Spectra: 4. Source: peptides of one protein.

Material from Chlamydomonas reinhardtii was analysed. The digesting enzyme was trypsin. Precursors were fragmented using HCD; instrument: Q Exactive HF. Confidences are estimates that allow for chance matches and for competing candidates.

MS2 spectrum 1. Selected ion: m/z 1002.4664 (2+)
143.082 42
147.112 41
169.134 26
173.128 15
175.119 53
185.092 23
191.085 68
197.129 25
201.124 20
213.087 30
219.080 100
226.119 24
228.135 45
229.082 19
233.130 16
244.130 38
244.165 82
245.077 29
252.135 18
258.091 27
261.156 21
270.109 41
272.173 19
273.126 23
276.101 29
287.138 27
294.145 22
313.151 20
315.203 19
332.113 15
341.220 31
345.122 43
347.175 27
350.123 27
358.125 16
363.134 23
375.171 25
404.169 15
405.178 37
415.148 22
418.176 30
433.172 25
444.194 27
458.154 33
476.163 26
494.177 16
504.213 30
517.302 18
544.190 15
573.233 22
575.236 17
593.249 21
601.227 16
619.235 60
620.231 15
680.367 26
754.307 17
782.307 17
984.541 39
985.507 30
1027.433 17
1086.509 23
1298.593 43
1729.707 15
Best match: SMMSGVIPDGYADYTTAPK [confident, 99%]
Peak identities:
147.112 y1
244.165 y2
315.203 y3
517.302 y5
680.367 y6
1086.509 y10
1298.593 y12
219.080 b2
350.123 b3
494.177 b5
593.249 b6
332.113 b3-H2O
476.163 b5-H2O
575.236 b6-H2O
191.085 a2
226.119 int SGV-H2O
244.130 int SGV
258.091 int MSG-H2O
270.109 int PDG
276.101 int MSG
375.171 int MSGV
433.172 int PDGY
504.213 int PDGYA
619.235 int PDGYAD

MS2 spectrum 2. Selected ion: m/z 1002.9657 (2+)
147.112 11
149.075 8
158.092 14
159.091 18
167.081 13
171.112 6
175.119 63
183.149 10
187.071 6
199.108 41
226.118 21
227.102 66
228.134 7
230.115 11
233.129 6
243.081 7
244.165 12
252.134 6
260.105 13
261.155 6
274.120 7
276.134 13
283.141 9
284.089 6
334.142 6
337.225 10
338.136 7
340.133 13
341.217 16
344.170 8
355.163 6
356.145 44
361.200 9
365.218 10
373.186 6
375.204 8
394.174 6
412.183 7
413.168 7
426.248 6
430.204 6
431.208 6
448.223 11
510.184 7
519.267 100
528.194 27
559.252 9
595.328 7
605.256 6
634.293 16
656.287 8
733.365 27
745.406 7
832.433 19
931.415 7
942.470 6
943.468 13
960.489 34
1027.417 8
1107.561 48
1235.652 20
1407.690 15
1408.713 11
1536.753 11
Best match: [Gln->pyro-Glu]-QMPEEGDKFQVVDASWR [confident, 99%]
Peak identities:
175.119 y1
361.200 y2
519.267 y4
634.293 y5
733.365 y6
832.433 y7
960.489 y8
1107.561 y9
1235.652 y10
1407.690 y12
1536.753 y13
243.081 b2
340.133 b3
158.092 y1-NH3
344.170 y2-NH3
431.208 y3-NH3
942.470 y8-H2O
943.468 y8-NH3
1027.417 b9-H2O
187.071 int EG
199.108 int PE-CO
227.102 int PE
228.134 int QV
274.120 int SW
276.134 int FQ
338.136 int PEE-H2O
356.145 int PEE
375.204 int FQV
413.168 int PEEG
528.194 int PEEGD
656.287 int PEEGDK
159.091 imm(W)

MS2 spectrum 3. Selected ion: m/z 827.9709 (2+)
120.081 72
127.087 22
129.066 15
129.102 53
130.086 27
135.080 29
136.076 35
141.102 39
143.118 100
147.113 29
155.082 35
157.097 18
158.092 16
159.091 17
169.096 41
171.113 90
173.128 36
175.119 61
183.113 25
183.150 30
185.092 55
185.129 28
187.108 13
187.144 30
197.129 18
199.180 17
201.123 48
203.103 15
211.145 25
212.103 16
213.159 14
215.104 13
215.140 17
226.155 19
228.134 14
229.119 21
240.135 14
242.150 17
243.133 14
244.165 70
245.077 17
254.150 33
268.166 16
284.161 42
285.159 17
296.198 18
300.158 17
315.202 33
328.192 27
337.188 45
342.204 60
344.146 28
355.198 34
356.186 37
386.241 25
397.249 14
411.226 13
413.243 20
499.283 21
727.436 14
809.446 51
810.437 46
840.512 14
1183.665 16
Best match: AVTTVEDVLDLLAAPK [confident, 99%]
Peak identities:
147.113 y1
244.165 y2
315.202 y3
386.241 y4
727.436 y7
840.512 y8
1183.665 y11
171.113 b2
129.102 y1-H2O
130.086 y1-NH3
226.155 y2-H2O
254.150 b3-H2O
355.198 b4-H2O
143.118 a2
240.135 int AAP
342.204 int LDL
344.146 int VED
413.243 int DLLA

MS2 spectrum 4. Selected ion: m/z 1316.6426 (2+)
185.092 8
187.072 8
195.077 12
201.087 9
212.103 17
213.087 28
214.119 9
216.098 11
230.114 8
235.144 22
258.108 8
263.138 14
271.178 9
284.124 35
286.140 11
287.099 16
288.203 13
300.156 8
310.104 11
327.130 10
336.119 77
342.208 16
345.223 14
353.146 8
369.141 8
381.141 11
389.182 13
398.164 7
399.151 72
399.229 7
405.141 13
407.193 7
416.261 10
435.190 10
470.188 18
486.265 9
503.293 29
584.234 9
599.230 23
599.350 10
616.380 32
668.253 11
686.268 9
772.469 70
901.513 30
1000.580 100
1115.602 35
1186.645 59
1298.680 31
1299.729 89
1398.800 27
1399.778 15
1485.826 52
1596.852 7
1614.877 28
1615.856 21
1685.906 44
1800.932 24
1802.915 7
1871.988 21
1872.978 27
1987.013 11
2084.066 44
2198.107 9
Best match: GDYVNPDADAESVLADVEGVLSQLR [confident, 99%]
Peak identities:
288.203 y2
416.261 y3
503.293 y4
616.380 y5
772.469 y7
901.513 y8
1000.580 y9
1115.602 y10
1186.645 y11
1299.729 y12
1398.800 y13
1485.826 y14
1614.877 y15
1685.906 y16
1800.932 y17
1871.988 y18
1987.013 y19
2084.066 y20
2198.107 y21
336.119 b3
435.190 b4
271.178 y2-NH3
399.229 y3-NH3
486.265 y4-NH3
599.350 y5-NH3
1596.852 y15-H2O
407.193 a4
185.092 int PD-CO
187.072 int DA
201.087 int AE
212.103 int NP
213.087 int PD
214.119 int VN
216.098 int SQ
235.144 int YV-CO
258.108 int ADA
263.138 int YV
284.124 int PDA
286.140 int ADV
300.156 int LAD
327.130 int NPD
398.164 int NPDA
399.151 int PDAD
470.188 int PDADA
599.230 int PDADAE
1872.978 y18 isotope

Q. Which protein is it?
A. AAA+ ATPase domain-containing protein (CHLRE_16g685450v5, A0A2K3CUR8).